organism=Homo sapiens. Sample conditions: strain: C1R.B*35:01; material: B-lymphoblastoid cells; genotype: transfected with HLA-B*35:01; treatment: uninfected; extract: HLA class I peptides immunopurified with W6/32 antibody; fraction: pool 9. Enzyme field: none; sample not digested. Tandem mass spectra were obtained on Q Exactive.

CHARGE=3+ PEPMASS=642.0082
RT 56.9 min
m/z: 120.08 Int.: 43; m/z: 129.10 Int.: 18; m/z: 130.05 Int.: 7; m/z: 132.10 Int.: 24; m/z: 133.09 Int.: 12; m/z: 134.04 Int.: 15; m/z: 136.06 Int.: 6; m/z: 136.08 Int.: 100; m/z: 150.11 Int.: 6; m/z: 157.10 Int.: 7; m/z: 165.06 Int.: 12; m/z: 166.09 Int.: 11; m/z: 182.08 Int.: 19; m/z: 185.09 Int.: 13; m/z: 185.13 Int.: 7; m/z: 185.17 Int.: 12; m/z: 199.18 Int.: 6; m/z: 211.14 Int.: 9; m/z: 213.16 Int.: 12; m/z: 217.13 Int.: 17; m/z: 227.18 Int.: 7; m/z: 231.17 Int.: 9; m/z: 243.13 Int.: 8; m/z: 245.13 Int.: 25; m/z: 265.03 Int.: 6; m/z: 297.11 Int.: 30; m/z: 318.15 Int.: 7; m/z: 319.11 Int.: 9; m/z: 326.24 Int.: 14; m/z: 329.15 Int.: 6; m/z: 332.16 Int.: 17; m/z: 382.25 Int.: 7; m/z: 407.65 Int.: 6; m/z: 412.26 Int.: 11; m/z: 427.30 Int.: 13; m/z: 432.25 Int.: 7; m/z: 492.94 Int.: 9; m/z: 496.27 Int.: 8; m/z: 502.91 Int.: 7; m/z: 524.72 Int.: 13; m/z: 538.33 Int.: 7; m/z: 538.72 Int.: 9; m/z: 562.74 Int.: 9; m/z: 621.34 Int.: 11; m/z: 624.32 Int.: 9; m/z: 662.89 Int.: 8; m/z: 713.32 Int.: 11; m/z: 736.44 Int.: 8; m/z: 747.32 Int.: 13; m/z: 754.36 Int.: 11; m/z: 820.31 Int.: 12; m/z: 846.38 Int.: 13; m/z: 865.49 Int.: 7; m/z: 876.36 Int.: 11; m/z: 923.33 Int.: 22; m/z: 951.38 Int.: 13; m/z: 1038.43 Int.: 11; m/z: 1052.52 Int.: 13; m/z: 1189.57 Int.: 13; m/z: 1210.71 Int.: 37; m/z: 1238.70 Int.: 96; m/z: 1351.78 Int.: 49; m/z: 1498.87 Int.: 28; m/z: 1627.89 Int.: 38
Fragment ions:
134.04  y1 +D
297.11  y2 +Y
213.16  b2 +VL
326.24  b3 +L
538.33  b9^2
1238.70  b10 +Y
1351.78  b11 +I
1627.89  b13 +FE
185.17  a2
1210.71  a10
199.18  int(LL-CO)
227.18  int(LL)
136.08  imm Y
Matches: {"VLLLHSQRQYIFEYD": 0.99}
Mods: none | Calculated mass: 1922.9890 Da | Precursor mass error: +7.1 ppm | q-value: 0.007 | From protein: Teneurin-3 (TENM3, Q9P273) | Taxon: Homo sapiens